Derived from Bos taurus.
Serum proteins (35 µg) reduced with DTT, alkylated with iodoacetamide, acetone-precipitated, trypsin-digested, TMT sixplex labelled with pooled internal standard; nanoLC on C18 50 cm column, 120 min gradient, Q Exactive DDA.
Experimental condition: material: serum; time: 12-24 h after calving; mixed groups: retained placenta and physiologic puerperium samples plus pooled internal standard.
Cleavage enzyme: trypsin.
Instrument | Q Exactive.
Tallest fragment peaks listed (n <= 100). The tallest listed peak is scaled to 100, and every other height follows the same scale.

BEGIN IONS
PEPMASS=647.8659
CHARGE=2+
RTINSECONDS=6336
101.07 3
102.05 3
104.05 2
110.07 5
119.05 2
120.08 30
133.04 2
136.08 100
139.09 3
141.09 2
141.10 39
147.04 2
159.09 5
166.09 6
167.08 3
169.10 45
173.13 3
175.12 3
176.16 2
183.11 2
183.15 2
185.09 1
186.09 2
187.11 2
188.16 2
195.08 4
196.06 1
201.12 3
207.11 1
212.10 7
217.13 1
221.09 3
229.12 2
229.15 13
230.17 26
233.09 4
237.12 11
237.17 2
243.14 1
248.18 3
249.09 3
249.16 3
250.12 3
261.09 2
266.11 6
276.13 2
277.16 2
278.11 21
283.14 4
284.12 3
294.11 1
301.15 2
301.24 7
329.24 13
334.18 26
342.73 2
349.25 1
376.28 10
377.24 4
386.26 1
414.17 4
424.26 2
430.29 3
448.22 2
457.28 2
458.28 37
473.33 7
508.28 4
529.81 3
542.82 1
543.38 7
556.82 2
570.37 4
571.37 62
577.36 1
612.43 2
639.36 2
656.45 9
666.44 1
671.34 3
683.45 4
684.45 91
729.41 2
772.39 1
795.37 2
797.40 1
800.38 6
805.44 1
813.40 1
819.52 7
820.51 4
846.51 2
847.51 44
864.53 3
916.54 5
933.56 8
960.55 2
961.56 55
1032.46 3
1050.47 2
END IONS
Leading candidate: [+229.1629]-VELLYNPAF
P(correct): 0.99
PTMs: a TMT 6/10/11-plex tag on the N-terminus; Formula: C60[13C]4H96N11[15N]O16; Error: +0.1 ppm; Cleavages seen: 8 of 8; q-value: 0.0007; Species: Bos taurus; Precursor neutral mass: 1293.717 Da
Fragment assignments: 102.05 [E immonium]; 120.08 [F immonium]; 136.08 [Y immonium]; 141.10 [internal PA-CO]; 166.09 [y1]; 169.10 [internal PA]; 212.10 [internal NP]; 230.17 [tag ion]; 237.12 [y2]; 243.14 [internal EL]; 249.16 [internal LY-CO]; 250.12 [internal YN-CO]; 277.16 [internal LY]; 278.11 [internal YN]; 283.14 [internal NPA]; 301.24 [a1]; 329.24 [b1]; 334.18 [y3]; 430.29 [a2]; 448.22 [y4]; 458.28 [b2]; 571.37 [b3]; 639.36 [p-NH3²⁺]; 656.45 [a4]; 666.44 [b4-H2O]; 684.45 [b4]; 819.52 [a5]; 847.51 [b5]; 933.56 [a6]; 961.56 [b6]